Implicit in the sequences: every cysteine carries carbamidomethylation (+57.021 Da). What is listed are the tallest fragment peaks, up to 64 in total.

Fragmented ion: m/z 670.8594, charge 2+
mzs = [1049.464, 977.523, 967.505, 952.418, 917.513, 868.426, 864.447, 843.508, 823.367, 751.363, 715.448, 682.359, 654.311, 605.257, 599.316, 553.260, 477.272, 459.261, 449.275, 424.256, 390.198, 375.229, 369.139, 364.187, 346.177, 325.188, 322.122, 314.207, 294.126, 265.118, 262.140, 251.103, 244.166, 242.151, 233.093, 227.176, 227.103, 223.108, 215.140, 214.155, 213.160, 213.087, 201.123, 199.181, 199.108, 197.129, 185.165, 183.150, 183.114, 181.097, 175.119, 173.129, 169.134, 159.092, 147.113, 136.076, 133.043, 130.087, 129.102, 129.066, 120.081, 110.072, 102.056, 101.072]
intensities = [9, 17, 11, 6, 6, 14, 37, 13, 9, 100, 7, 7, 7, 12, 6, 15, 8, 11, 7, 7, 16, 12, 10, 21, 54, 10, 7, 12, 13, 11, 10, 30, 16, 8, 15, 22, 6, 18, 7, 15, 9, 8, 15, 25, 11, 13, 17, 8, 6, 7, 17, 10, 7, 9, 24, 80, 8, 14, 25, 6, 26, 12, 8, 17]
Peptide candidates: {"YSIILPTYNEK": "99%"}
Modified residues: none; Theoretical neutral mass: 1339.7024 Da; Explained intensity: 63%; Bond coverage: 8 of 10; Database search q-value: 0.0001
Peak labels: imm. E at 102.056; y1-H2O at 129.102; y1-NH3 at 130.087; imm. Y at 136.076; y1 at 147.113; internal SI-CO at 173.129; internal PT-H2O at 181.097; internal SI-H2O at 183.114; internal PT at 199.108; internal II-CO at 199.181; internal SI at 201.123; a2 at 223.108; internal II at 227.176; b2-H2O at 233.093; b2 at 251.103; internal TY at 265.118; internal SII at 314.207; b3-H2O at 346.177; b3 at 364.187; y3 at 390.198; a4 at 449.275; b4-H2O at 459.261; b4 at 477.272; y4 at 553.260; internal PTYNE at 605.257; y5 at 654.311; y6 at 751.363; y7 at 864.447; y8 at 977.523

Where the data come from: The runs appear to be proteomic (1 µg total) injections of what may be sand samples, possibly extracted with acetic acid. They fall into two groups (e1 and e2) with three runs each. Protease for the digest: trypsin. Precursors were fragmented using HCD.